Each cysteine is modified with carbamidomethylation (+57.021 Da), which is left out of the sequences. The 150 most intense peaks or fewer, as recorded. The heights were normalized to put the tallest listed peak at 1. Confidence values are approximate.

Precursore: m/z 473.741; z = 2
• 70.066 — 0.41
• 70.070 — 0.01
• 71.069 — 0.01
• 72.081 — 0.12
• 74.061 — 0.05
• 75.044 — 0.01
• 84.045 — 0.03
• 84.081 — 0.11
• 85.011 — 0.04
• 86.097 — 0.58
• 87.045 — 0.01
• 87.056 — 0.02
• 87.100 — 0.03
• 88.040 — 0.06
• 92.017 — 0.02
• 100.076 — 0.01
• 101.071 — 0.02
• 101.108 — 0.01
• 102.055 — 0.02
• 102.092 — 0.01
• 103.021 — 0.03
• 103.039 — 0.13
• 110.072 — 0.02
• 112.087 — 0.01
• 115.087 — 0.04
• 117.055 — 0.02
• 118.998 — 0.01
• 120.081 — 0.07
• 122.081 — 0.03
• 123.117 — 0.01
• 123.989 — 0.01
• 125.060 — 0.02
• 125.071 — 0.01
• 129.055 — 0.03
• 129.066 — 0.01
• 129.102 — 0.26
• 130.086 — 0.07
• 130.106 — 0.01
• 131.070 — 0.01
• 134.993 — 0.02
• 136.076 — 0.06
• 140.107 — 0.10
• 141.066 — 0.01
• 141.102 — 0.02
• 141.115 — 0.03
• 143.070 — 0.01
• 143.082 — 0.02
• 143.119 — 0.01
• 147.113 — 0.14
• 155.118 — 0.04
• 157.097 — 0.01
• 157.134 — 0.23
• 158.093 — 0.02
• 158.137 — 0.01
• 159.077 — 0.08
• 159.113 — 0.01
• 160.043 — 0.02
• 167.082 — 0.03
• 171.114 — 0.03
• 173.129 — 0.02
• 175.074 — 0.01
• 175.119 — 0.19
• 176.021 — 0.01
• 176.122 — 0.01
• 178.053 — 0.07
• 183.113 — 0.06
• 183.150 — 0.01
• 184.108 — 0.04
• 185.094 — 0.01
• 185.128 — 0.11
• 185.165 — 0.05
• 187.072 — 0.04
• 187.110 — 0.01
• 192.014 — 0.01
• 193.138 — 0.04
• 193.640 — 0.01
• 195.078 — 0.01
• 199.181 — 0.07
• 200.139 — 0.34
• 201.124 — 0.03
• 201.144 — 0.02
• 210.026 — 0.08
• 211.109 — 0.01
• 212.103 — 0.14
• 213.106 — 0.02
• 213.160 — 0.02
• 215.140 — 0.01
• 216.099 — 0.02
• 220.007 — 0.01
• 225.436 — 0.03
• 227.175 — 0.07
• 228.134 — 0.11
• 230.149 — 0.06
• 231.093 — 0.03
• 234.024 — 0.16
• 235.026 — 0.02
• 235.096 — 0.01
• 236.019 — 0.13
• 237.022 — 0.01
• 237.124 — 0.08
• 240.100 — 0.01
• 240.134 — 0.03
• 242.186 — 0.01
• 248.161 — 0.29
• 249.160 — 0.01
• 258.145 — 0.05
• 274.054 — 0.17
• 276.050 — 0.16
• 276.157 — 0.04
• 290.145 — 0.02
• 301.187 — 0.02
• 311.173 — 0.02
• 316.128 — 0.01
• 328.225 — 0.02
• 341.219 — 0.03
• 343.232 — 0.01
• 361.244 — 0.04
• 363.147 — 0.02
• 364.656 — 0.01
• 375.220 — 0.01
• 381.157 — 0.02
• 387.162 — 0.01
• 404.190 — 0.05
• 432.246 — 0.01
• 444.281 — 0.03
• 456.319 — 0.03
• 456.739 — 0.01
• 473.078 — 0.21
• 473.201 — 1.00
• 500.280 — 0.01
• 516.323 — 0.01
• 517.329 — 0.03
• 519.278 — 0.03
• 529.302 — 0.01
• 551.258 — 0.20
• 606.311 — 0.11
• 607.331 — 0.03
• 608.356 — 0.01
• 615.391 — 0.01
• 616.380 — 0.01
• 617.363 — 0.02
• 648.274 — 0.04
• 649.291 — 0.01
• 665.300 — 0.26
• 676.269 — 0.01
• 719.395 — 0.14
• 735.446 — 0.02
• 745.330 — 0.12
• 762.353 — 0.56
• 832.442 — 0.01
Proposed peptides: {"LAPNFNDR": "99%"}
Modifications: none
Molecular formula: C41H63N13O13
Explained intensity: 32%
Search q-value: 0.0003
From protein: Phenylalanine--tRNA ligase beta subunit (FRS1, P15624)
Position in protein: 288-295
Interpreted peaks:
Imm-P: 70.066
Imm-P 13C: 71.069
Imm-L/I: 86.097
Imm-N: 87.056
Imm-L/I 13C: 87.100
Imm-D: 88.040
Imm-R-NH3: 112.087
Imm-F: 120.081
a2: 157.134
y1-NH3: 158.093
a2 13C: 158.137
y1: 175.119
y1 13C: 176.122
b2: 185.128
y2: 290.145
y3-NH3: 387.162
y3: 404.190
y4: 551.258
y5-NH3: 648.274
y5: 665.300
y6-NH3: 745.330
y6: 762.353

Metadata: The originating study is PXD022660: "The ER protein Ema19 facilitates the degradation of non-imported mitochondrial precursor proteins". Species in the dataset: Chlamydomonas reinhardtii and Saccharomyces cerevisiae. Recorded for this sample: material: cell lysate; medium: full medium with 2% glucose; extract: GFP-Trap co-immunoprecipitation, on-bead tryptic digest. Proteolysis: trypsin. Acquisition instrument: Q Exactive HF. Fragment peaks have been charge-reduced to 1+ wherever their charge could be determined.